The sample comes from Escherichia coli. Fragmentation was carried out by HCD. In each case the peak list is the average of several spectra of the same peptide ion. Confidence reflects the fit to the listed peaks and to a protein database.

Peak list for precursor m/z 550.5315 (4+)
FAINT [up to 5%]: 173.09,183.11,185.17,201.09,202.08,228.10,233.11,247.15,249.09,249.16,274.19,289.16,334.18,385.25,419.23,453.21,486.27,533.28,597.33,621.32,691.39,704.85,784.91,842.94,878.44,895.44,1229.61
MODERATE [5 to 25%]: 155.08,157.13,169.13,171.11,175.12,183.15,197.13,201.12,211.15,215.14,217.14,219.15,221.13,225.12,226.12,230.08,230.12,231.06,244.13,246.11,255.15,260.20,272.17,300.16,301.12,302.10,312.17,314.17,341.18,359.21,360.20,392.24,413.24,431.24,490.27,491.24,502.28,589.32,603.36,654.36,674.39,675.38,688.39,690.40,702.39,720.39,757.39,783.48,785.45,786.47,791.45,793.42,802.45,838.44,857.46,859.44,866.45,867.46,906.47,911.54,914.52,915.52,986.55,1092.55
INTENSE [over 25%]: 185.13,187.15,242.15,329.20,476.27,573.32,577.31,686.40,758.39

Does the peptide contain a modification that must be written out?
Yes. On the peptide: deamidation on N13.

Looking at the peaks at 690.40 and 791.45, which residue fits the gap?
Delta = 101.05; match: threonine (T) (residue mass 101.05).

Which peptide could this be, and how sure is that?
TLNDAVEVKHADN(+0.98)TLTFGPR
How sure: 99%

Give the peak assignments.
175.12: y1, 272.17: y2, 329.20: y3, 476.27: y4, 577.31: y5, 289.16: y5++, 690.40: y6, 791.45: y7, 906.47: y8, 1092.55: y10, 1229.61: y11, 486.27: y13+++, 793.42: y14++, 842.94: y15++, 215.14: b2, 704.85: b13++, 255.15: y2-NH3, 312.17: y3-NH3, 784.91: y14-NH3++, 197.13: b2-H2O, 187.15: a2, 300.16: internal-AVE, 301.12: internal-NDA, 302.10: internal-ADN(+0.98), 419.23: internal-LTFG, 691.39: y6 isotope

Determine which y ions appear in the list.
y1, y2, y3, y4, y5, y6, y7, y8, y10, y11, y13, y14 and y15.